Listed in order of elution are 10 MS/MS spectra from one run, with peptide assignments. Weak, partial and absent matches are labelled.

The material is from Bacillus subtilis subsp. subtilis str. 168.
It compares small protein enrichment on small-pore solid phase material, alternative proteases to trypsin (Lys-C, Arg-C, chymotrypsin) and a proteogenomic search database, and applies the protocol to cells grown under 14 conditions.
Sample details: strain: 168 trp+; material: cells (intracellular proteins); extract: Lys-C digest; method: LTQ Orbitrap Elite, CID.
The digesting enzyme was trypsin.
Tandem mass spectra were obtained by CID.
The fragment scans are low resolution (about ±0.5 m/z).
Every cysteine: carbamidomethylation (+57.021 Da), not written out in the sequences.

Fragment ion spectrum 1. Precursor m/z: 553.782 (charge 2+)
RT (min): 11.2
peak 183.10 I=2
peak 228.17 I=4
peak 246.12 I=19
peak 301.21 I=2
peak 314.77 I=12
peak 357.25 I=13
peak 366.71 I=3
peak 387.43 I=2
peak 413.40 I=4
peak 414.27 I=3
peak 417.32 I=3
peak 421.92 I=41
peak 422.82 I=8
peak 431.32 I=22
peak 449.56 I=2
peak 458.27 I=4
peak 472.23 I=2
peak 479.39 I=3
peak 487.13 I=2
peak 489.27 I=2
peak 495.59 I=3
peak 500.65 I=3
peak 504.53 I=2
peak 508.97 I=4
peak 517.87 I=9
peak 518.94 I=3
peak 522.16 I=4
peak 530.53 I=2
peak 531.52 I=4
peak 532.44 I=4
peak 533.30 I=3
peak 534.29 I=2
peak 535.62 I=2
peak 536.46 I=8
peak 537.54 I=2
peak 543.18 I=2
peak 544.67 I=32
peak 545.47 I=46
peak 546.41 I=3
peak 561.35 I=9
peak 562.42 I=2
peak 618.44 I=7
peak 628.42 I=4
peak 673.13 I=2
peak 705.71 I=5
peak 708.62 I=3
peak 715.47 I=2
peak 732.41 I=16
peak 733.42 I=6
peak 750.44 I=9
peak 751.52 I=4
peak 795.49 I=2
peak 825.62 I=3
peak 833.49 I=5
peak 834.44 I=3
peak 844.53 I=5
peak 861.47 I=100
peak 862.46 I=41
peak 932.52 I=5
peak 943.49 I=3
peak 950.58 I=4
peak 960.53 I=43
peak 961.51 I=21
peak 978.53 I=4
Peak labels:
* 228.17 = b2
* 246.12 = y2
* 357.25 = b3
* 414.27 = b4
* 431.32 = b8²⁺ or y8-H2O²⁺
* 489.27 = y4
* 544.67 = precursor-H2O²⁺
* 561.35 = b5
* 562.42 = b5 13C
* 618.44 = b6
* 715.47 = b7-NH3
* 732.41 = b7
* 750.44 = y7
* 751.52 = y7 13C
* 833.49 = a8
* 861.47 = b8
* 862.46 = b8 13C
* 943.49 = b9-NH3
* 950.58 = y9
* 960.53 = b9
* 961.51 = b9 13C
Proposed peptides:
* RAEGFGNEVK (confident, 99%)
Bond coverage: 9 of 9
Peptide ends: one end was not made by the enzyme
Order not fixed by the main ion series: none

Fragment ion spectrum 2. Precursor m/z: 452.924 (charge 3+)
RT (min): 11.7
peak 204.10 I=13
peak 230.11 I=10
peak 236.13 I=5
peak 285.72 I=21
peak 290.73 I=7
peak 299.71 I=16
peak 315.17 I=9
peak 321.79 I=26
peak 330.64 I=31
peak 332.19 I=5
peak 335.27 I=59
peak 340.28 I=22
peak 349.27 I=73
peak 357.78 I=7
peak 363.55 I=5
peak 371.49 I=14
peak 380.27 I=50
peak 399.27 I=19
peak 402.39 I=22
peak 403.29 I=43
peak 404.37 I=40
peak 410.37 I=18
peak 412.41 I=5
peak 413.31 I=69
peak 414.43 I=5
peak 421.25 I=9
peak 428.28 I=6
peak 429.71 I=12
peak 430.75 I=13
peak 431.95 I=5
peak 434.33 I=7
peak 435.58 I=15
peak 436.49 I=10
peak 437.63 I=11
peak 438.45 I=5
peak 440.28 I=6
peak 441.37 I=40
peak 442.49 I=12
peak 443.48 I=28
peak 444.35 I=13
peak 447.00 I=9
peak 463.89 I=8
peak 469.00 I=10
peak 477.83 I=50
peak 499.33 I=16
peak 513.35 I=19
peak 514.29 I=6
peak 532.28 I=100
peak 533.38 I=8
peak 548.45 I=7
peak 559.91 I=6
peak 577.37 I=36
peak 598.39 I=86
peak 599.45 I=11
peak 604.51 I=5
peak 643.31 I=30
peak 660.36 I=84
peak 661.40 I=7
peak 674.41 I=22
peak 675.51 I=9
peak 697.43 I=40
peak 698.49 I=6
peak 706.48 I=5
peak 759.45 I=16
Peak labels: -
Proposed peptides: no peptide assigned

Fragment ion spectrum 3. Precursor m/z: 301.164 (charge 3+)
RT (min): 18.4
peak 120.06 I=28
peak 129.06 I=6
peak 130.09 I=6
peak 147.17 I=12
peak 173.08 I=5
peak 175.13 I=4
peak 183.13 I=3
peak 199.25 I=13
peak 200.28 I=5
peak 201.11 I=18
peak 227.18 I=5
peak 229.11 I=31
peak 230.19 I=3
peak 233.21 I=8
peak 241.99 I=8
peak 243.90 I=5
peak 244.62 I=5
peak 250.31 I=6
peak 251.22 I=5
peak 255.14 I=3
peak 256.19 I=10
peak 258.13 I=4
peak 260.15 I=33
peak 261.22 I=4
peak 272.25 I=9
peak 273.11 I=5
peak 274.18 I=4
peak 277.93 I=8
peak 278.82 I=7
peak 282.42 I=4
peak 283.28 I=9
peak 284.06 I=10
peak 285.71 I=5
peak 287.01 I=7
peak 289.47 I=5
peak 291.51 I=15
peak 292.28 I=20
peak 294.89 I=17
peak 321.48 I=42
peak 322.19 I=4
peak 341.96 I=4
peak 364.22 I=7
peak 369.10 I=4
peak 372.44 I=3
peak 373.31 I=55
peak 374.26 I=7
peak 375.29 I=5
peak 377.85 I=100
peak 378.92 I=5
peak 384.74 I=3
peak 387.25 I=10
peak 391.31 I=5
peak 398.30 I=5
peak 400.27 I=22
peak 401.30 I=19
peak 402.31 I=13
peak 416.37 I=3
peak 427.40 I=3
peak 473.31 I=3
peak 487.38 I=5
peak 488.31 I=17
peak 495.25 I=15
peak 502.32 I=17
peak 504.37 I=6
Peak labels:
* 120.06 = F immonium
* 147.17 = y1
* 260.15 = y2
* 321.48 = y5²⁺ or b5²⁺
* 377.85 = y6²⁺
* 398.30 = b3
* 504.37 = y4
Proposed peptides:
* FLHEDLK (confident, 98%)
Bond coverage: 4 of 6
Peptide ends: one end was not made by the enzyme
Order not fixed by the main ion series: L2-H3, E4-D5

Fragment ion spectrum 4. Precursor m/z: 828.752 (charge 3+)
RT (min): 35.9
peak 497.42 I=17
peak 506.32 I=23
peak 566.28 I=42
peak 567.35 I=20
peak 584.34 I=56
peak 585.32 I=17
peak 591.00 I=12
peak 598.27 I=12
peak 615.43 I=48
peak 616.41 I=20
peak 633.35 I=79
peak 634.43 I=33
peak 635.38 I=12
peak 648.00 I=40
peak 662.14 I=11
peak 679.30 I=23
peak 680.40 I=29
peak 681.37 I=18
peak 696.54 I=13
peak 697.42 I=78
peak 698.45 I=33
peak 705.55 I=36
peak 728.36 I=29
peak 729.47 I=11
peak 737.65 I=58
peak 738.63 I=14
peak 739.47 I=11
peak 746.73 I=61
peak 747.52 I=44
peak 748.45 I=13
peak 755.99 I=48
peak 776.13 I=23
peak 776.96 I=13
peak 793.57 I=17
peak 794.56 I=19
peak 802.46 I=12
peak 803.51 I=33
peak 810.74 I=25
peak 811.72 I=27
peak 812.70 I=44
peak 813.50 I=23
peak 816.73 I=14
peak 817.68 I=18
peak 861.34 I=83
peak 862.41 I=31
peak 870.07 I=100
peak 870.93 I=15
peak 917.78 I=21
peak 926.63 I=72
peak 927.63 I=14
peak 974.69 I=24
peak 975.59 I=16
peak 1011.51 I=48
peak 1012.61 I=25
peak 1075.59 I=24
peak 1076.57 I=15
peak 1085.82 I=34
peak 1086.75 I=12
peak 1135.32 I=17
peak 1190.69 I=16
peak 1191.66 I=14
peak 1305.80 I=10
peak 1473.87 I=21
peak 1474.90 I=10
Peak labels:
* 506.32 = b9²⁺
* 633.35 = y5
* 634.43 = y5 13C
* 648.00 = b12²⁺
* 696.54 = b13-H2O²⁺
* 705.55 = b13²⁺
* 728.36 = y6-H2O or y13-H2O²⁺
* 737.65 = y13²⁺
* 746.73 = y6 or b14-H2O²⁺
* 755.99 = b14²⁺
* 803.51 = b15-H2O²⁺
* 812.70 = b15²⁺
* 861.34 = y7
* 862.41 = y7 13C
* 870.07 = b16²⁺
* 926.63 = b17²⁺
* 974.69 = y8
* 975.59 = y8 13C
* 1011.51 = b9
* 1012.61 = b9 13C
* 1075.59 = y9
* 1076.57 = y9 13C
* 1085.82 = y19²⁺
* 1135.32 = y20²⁺
* 1190.69 = y10
* 1191.66 = y10 13C
* 1305.80 = y11
* 1473.87 = y13
* 1474.90 = y13 13C
Proposed peptides:
* NTVSRHTSQPADDTLDIPTFLR (probable, 90%)
Bond coverage: 10 of 21
Peptide ends: one end was not made by the enzyme
Order not fixed by the main ion series: N1-T2, S4-Q9, P10-A11, P18-R22

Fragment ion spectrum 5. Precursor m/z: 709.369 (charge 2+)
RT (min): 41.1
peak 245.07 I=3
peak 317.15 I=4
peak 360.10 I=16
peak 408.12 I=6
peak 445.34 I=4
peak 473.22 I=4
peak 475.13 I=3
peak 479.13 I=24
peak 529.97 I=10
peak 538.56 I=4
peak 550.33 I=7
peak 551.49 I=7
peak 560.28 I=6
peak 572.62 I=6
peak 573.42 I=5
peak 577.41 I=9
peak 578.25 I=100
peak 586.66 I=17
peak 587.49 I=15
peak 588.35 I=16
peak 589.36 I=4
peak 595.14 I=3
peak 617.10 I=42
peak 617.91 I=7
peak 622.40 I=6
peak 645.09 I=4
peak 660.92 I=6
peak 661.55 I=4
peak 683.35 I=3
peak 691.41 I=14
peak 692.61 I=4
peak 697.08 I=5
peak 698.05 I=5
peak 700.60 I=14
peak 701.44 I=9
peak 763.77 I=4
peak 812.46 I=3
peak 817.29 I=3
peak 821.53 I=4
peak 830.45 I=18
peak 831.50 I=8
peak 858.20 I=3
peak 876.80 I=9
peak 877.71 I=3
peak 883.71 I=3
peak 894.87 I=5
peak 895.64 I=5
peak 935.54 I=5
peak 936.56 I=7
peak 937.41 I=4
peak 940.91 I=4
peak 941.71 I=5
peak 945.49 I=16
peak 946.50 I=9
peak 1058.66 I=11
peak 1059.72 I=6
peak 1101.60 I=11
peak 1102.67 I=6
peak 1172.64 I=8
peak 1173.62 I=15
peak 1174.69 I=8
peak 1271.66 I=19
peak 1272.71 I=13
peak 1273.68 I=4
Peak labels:
* 245.07 = b2
* 317.15 = y3
* 360.10 = b3
* 445.34 = a4
* 473.22 = b4
* 529.97 = y9²⁺
* 560.28 = a5
* 588.35 = y5 or b5
* 660.92 = y11²⁺
* 683.35 = y6-H2O
* 700.60 = precursor-H2O²⁺
* 701.44 = y6
* 830.45 = b7 or y7
* 945.49 = y8
* 946.50 = y8 13C
* 1058.66 = y9
* 1059.72 = y9 13C
* 1101.60 = b9
* 1102.67 = b9 13C
* 1172.64 = b10
* 1173.62 = y10
* 1174.69 = y10 13C
* 1271.66 = b11
* 1272.71 = b11 13C
Proposed peptides:
* PFDIDEIRDAVK (confident, 99%)
Bond coverage: 8 of 11
Order not fixed by the main ion series: D5-E6, I7-D9

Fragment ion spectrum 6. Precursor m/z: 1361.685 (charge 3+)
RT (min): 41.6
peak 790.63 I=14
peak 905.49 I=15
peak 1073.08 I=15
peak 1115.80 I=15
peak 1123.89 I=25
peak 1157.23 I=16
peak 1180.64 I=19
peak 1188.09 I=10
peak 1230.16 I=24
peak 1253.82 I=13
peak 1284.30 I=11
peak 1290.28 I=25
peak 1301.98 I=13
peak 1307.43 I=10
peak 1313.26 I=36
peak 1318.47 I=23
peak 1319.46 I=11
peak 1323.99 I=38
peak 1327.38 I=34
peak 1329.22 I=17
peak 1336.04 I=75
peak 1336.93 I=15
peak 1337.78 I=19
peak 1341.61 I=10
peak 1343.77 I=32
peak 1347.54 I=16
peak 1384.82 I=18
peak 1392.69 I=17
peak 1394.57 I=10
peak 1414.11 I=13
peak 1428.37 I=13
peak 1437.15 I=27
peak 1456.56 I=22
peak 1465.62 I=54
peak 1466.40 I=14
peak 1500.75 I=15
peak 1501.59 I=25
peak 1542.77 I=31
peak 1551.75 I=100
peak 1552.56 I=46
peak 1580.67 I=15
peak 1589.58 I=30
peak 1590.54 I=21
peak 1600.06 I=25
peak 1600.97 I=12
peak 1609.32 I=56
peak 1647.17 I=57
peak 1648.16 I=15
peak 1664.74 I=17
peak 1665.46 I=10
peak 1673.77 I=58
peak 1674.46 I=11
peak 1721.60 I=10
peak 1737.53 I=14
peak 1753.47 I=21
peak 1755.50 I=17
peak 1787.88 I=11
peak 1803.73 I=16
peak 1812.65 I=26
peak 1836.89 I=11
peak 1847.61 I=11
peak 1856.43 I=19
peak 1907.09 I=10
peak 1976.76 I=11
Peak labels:
* 790.63 = y7
* 905.49 = y8
* 1180.64 = y22²⁺
* 1230.16 = y23²⁺
* 1313.26 = b38³⁺
* 1323.99 = y38³⁺
* 1327.38 = y25-H2O²⁺
* 1336.04 = y25²⁺ or b27-H2O²⁺
* 1394.57 = b14-H2O
* 1428.37 = y27-H2O²⁺
* 1437.15 = y27²⁺
* 1465.62 = y28²⁺
* 1501.59 = y29²⁺
* 1551.75 = y30²⁺
* 1589.58 = b31²⁺
* 1609.32 = y31²⁺
* 1647.17 = b32²⁺
* 1673.77 = y32²⁺
* 1753.47 = b34²⁺
* 1755.50 = y33²⁺
* 1787.88 = b35-H2O²⁺
* 1812.65 = y34²⁺
* 1836.89 = b18
* 1847.61 = b36²⁺
Proposed peptides:
* ITGTSNYEDTAGSDIVVITAGIARKPGMSR[Deamidated]DDLVSTNEK (unlikely, 30%)
* none of these (likely, 70%)

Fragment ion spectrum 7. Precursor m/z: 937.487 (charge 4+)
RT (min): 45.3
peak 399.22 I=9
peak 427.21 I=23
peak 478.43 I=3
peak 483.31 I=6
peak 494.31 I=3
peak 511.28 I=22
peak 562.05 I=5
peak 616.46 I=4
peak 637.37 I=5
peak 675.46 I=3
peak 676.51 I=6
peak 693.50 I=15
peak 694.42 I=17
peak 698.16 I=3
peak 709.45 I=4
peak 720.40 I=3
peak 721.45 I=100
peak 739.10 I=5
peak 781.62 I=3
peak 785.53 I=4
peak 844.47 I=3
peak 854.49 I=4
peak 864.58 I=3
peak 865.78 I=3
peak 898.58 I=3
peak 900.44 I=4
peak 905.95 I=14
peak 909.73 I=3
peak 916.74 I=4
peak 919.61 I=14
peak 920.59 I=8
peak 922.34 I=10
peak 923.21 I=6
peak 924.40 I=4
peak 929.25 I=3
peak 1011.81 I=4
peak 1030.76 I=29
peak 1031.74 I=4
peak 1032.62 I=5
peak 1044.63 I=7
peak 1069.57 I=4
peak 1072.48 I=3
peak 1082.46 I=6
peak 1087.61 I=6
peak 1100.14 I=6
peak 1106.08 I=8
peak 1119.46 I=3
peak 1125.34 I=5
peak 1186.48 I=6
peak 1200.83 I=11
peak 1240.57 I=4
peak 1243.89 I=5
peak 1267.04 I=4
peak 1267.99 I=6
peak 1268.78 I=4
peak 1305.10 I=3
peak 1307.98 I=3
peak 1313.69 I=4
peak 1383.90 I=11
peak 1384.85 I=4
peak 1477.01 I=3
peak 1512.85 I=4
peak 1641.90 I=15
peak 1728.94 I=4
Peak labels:
* 427.21 = b8²⁺
* 483.31 = b5-NH3
* 616.46 = y6
* 905.95 = b25³⁺
* 922.34 = a9
* 1030.76 = b19²⁺
* 1032.62 = y10
* 1243.89 = b23²⁺
* 1307.98 = b24²⁺
Proposed peptides:
* LAVQ[Deamidated]STDHPTALVLTRQNLPTIDQTSEEALAGVEK (possible, 45%)
* LAVQSTDHPTALVLTRQ[Deamidated]NLPTIDQTSEEALAGVEK (unlikely, 15%)
* LAVQSTDHPTALVLTRQN[Deamidated]LPTIDQTSEEALAGVEK (unlikely, 15%)
* none of these (unlikely, 25%)
Positional isomers that this scan does not fully resolve.

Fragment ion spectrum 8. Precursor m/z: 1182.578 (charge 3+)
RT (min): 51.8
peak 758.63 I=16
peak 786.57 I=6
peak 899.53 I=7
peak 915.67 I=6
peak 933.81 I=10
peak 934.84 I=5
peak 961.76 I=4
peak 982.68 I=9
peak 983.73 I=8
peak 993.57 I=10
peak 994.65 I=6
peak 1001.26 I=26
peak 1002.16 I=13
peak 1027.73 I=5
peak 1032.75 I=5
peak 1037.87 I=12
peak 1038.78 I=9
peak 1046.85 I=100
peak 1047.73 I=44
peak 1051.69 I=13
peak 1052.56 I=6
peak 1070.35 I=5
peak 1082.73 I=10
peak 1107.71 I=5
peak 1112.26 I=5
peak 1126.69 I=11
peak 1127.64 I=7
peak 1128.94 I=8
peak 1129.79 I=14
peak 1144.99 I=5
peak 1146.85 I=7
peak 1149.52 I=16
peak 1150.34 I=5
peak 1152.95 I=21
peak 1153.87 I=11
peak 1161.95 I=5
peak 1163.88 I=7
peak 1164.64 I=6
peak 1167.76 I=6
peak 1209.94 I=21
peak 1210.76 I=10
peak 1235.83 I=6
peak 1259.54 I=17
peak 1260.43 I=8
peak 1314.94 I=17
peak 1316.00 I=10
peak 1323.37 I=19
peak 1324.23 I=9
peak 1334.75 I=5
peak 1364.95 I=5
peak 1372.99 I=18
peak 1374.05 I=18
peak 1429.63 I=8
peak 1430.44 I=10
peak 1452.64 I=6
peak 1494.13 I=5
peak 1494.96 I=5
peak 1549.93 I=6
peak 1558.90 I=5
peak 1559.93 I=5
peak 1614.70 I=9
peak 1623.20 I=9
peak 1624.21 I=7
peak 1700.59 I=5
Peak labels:
* 758.63 = y6
* 899.53 = b7
* 933.81 = y15²⁺
* 961.76 = b16²⁺
* 1046.85 = y17²⁺
* 1082.73 = y27³⁺
* 1107.71 = y9
* 1126.69 = b9
* 1127.64 = b9 13C
* 1152.95 = y19²⁺
* 1209.94 = y20²⁺
* 1259.54 = y21²⁺
* 1372.99 = y23²⁺
* 1429.63 = y24²⁺
* 1452.64 = b12
* 1558.90 = y26²⁺
* 1623.20 = y27²⁺
Proposed peptides:
* WLEEELVQVNPDPESREEEQ[Deamidated]FSDLLTRQK with an M+1 precursor (likely, 80%)
* WLEEELVQVNPDPESREEEQFSDLLTRQ[Deamidated]K with an M+1 precursor (unlikely, 5%)
* none of these (unlikely, 15%)

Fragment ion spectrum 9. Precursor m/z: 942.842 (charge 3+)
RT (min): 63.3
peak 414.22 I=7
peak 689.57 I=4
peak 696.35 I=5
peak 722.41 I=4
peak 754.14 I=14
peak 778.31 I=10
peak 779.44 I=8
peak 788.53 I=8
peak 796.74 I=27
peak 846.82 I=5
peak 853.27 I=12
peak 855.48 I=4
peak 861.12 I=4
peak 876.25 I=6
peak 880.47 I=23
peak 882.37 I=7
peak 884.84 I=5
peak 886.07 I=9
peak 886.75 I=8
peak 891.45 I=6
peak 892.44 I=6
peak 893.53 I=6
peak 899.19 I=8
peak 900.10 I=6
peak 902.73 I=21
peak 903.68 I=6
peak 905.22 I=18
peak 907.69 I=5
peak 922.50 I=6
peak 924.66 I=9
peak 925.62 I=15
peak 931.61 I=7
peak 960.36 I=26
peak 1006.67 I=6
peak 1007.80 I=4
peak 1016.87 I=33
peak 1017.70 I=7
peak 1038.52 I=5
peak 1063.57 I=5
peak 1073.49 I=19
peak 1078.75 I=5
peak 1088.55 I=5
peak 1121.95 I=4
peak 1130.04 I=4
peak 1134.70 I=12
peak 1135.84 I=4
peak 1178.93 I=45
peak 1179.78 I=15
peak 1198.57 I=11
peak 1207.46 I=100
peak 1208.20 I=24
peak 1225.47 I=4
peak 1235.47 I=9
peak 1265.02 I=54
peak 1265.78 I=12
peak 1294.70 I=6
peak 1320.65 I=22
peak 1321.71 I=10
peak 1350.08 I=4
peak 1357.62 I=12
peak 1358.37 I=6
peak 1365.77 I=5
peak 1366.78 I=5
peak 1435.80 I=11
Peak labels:
* 414.22 = b4
* 689.57 = y6
* 696.35 = b13²⁺
* 754.14 = b14²⁺ or y20³⁺
* 778.31 = b8-NH3
* 788.53 = y7
* 796.74 = y14²⁺
* 853.27 = y15²⁺
* 880.47 = a9 or y24-H2O³⁺
* 882.37 = b17²⁺
* 891.45 = b9-NH3
* 902.73 = y16²⁺
* 905.22 = y25³⁺
* 960.36 = y17²⁺
* 1016.87 = y18²⁺
* 1063.57 = y9
* 1073.49 = y19²⁺
* 1130.04 = y20²⁺
* 1134.70 = y10
* 1135.84 = y10 13C
* 1178.93 = y21²⁺
* 1207.46 = y22²⁺
* 1235.47 = b12
* 1265.02 = y23²⁺
* 1320.65 = y12
* 1321.71 = y12 13C
* 1357.62 = y25²⁺
* 1435.80 = y13
Proposed peptides:
* IGQDGPNLLDVIRN[Deamidated]GEAQFVINTLTK (probable, 95%)
Bond coverage: 17 of 25
Order not fixed by the main ion series: G2-Q3, G15-E16, Q18-F19, I21-K26

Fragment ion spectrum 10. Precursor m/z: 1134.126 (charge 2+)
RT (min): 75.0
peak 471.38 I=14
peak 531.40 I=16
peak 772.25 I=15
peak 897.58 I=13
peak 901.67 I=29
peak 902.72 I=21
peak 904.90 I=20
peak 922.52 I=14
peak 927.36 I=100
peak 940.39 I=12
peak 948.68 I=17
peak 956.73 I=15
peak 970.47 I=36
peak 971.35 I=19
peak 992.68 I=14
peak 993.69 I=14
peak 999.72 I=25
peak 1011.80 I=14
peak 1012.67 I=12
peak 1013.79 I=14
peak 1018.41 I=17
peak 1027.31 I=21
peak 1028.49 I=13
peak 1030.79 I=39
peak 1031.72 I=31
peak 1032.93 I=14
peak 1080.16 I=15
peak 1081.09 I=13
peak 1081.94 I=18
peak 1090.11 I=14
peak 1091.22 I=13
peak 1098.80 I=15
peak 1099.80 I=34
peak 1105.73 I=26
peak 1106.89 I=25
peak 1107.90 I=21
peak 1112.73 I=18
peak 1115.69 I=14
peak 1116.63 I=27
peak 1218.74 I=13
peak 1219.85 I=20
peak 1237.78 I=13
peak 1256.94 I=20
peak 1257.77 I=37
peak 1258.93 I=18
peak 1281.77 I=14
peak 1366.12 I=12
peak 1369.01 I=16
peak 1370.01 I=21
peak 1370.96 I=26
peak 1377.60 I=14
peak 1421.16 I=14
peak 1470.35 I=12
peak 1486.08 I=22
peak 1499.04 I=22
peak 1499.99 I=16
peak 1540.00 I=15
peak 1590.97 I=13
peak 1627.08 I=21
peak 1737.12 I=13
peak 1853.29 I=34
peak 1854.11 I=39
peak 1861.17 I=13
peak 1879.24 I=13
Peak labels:
* 531.40 = y5
* 901.67 = y8
* 902.72 = y8 13C
* 927.36 = y17²⁺
* 970.47 = y18²⁺
* 1011.80 = b10
* 1013.79 = y9-NH3
* 1018.41 = y19-H2O²⁺
* 1027.31 = y19²⁺
* 1030.79 = y9
* 1031.72 = y9 13C
* 1219.85 = b12-H2O
* 1237.78 = b12
* 1256.94 = y11
* 1370.01 = y12
* 1499.04 = y13
* 1499.99 = y13 13C
* 1590.97 = b15-H2O
* 1627.08 = y15
* 1737.12 = b16
* 1853.29 = y17
* 1854.11 = y17 13C
* 1861.17 = b18-H2O
* 1879.24 = b18
Proposed peptides:
* ITLSPEGAQ[Deamidated]LLLEEIQAALKE (possible, 50%)
* ITLSPEGAQLLLEEIQ[Deamidated]AALKE (unlikely, 10%)
* none of these (possible, 40%)
Positional isomers that this scan does not fully resolve.